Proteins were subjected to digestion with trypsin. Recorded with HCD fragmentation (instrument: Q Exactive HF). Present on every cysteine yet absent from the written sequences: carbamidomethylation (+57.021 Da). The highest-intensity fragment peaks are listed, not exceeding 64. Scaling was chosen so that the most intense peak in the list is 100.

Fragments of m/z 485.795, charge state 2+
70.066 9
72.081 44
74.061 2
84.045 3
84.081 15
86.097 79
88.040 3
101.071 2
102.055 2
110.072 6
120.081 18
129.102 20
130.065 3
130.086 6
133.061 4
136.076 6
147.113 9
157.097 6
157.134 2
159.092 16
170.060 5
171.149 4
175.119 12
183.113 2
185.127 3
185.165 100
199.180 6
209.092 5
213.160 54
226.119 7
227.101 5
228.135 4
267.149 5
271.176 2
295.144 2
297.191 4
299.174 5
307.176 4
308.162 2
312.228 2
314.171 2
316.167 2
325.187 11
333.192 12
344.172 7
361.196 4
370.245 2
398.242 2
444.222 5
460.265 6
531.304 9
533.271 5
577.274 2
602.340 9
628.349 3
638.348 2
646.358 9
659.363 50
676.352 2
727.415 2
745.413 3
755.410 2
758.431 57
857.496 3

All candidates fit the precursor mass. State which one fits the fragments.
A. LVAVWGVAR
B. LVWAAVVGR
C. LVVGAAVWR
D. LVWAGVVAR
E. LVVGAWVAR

Option C.

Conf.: confident, 99%
Marked peaks:
- 72.081: immonium V
- 86.097: immonium L/I
- 129.102: int. VG-CO
- 157.097: int. VG
- 159.092: immonium W
- 175.119: y1
- 185.165: a2
- 213.160: b2
- 228.135: int. VGA
- 299.174: int. VGAA
- 312.228: b3
- 344.172: y2-NH3
- 361.196: y2
- 460.265: y3
- 531.304: y4
- 602.340: y5
- 659.363: y6
- 758.431: y7
- 857.496: y8